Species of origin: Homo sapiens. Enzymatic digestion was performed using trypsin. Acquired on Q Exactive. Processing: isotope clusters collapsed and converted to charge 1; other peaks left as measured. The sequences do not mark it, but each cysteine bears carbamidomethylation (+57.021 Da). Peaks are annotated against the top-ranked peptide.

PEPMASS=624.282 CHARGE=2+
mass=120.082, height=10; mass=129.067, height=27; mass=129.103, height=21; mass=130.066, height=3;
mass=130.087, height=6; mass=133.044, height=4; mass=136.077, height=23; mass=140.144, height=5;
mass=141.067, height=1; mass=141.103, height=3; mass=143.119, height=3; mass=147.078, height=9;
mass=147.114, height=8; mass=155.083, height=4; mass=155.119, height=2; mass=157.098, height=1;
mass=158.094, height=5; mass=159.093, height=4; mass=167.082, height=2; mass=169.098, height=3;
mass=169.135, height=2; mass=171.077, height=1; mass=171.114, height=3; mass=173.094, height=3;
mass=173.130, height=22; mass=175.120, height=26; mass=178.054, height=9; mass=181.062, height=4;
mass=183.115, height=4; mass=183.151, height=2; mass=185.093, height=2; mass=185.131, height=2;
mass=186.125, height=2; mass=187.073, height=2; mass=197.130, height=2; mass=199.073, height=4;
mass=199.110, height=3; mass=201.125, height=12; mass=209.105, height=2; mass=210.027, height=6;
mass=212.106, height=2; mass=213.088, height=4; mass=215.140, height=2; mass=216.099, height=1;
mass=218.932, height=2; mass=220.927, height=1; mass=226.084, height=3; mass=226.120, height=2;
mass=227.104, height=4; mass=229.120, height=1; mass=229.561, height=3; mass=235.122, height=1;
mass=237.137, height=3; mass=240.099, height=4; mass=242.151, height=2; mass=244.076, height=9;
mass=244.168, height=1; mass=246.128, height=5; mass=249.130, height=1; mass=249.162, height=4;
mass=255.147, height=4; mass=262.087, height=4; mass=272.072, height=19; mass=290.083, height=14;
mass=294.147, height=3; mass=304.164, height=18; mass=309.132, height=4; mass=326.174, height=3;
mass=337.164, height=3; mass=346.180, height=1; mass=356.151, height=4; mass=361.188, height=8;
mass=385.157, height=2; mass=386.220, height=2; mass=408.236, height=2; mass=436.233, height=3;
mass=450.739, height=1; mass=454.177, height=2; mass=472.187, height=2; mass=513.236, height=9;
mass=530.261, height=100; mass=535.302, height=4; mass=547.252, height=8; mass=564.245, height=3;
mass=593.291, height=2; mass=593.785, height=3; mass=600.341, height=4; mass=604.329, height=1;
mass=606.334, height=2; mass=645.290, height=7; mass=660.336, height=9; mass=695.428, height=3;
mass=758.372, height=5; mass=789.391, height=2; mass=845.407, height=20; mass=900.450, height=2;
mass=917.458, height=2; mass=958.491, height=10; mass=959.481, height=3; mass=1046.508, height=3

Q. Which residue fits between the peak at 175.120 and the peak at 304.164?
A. Gap 129.044: glutamate (E), residue mass 129.043.

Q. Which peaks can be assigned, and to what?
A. y1 +R 175.120, y2 +E 304.164, y4 +PE 530.261, y5 +D 645.290, y6 +L 758.372, y7 +S 845.407, y8 +L 958.491, b2 +EC 290.083, y1-17 158.094, y4-17 513.236, b2-18 272.072, b3-18 385.157, b4-18 472.187, a2 262.087, int(LDP) 326.174, imm(C(cam)) 133.044

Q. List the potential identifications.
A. ECLSLDPEER [0.99]

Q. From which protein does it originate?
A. Nuclear receptor coactivator 7 (NCOA7, Q8NI08), residues 438 to 447.